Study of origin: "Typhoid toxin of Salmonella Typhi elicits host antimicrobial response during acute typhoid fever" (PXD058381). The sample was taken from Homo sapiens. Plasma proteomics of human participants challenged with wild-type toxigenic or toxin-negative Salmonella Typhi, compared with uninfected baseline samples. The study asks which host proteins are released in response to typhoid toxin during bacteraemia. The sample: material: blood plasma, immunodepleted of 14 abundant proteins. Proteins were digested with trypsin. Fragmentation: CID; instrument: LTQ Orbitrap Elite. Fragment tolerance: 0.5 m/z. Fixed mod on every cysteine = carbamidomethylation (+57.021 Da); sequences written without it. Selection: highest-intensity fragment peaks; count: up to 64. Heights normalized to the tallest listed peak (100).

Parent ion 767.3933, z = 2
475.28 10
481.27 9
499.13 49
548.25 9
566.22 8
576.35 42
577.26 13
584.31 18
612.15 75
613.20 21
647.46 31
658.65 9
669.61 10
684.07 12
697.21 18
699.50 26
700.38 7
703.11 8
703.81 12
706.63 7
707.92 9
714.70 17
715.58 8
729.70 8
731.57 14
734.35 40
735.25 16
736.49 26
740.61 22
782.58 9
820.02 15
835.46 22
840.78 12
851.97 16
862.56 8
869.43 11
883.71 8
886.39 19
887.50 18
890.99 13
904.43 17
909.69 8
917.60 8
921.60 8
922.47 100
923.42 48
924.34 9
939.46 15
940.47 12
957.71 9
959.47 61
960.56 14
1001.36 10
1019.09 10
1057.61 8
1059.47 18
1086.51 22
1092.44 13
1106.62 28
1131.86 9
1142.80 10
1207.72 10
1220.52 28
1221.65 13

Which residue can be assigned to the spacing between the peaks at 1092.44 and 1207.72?
A difference of 115.28 is observed; it matches aspartate (D), residue mass 115.03.

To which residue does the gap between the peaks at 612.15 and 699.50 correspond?
The difference is 87.35, which corresponds to serine (S), residue mass 87.03.

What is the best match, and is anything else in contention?
[Formyl]-IGQDGISTSATTNLK - 90%

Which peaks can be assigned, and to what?
y4 at 475.28, b5-H2O at 481.27, b5 at 499.13, y5 at 576.35, y5 M+1 at 577.26, a6 at 584.31, b6 at 612.15, b6 M+1 at 613.20, y6 at 647.46, b7 at 699.50, b7 M+1 at 700.38, y7 at 734.35, y7 M+1 at 735.25, y8 at 835.46, b9-H2O at 869.43, y9-H2O at 904.43, y9 at 922.47, y9 M+1 at 923.42, b11 at 1059.47, y11 at 1092.44, y12 at 1207.72